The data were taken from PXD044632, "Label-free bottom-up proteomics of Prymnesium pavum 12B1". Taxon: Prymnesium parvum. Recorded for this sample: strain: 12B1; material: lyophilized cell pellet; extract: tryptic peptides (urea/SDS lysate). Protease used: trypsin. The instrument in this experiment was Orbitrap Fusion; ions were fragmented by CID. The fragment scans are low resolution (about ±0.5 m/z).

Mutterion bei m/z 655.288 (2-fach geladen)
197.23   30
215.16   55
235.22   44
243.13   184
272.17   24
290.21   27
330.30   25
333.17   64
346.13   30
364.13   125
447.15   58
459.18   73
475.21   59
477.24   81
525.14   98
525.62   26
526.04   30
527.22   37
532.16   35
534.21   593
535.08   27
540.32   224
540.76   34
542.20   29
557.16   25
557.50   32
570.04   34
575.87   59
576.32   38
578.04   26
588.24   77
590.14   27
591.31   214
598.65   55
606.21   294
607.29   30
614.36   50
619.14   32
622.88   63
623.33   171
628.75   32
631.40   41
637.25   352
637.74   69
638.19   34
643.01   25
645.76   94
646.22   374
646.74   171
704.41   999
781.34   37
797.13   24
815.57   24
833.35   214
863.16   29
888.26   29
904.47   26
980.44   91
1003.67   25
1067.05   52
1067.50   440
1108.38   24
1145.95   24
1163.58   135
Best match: LESM[Oxidation]EPC[Carbamidomethyl]NSVK
Match confidence: 99%
Modified residues: oxidation on M4 and carbamidomethylation on C7 | Formula: C52H88N14O21S2 | Monoisotopic mass: 1308.5690 Da | Matched intensity: 57% | Bond coverage: 7 of 10 | Protein match: Cysteine synthase (AB1Y20_004784, A0AB34IZ40)
Ion assignments: 333.17 is y(3) +SVK, 447.15 is y(4) +N, 704.41 is y(6) +PC[Carbamidomethyl], 833.35 is y(7) +E, 980.44 is y(8) +M[Oxidation], 1067.50 is y(9) +S, 534.21 is y(9)^2+, 243.13 is b(2) +LE, 330.30 is b(3) +S, 477.24 is b(4) +M[Oxidation], 606.21 is b(5) +E, 1163.58 is b(10), 459.18 is b(4)-H2O, 588.24 is b(5)-H2O, 215.16 is a(2), 646.22 is p-H2O^2+